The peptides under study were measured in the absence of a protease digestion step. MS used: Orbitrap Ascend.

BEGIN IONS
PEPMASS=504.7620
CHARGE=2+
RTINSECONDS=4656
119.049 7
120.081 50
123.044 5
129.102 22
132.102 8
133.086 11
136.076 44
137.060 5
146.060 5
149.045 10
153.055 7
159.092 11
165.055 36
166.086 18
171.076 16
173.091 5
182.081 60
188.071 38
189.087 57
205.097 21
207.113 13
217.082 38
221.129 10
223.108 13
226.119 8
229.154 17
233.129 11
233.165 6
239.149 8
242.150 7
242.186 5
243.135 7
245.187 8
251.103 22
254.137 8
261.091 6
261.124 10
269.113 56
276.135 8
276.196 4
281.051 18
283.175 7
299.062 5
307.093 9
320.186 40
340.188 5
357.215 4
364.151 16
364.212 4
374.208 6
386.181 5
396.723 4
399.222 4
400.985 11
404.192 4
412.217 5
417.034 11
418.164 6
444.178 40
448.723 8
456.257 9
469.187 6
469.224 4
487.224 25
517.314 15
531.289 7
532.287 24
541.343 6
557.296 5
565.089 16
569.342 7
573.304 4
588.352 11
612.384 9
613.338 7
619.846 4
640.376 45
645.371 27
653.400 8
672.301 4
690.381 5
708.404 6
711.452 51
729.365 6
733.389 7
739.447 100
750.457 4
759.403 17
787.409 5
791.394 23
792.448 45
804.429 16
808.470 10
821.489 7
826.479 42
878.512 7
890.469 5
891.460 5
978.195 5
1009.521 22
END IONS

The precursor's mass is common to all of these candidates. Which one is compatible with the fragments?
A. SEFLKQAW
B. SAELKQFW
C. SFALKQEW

Option A, SEFLKQAW. Ion matches (b and y): 11 for A, 2 for B and 2 for C.

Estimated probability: 99%
Identified fragments:
ion	m/z
imm. F	120.081
imm. W	159.092
a2	189.087
y1	205.097
b2	217.082
y2	276.135
b3	364.151
y3-H2O	386.181
y6++	396.723
y3	404.192
int FLKQ	517.314
y4	532.287
y5	645.371
b6	733.389
b7-NH3	787.409
y6	792.448
b7	804.429
Probably mixed in: DAIRLAVSY [z=2] - y1 182.081, y2 269.113, b4 456.257, b5 569.342, b6 640.376, y6 708.404, b7 739.447, y7 821.489, b8 826.479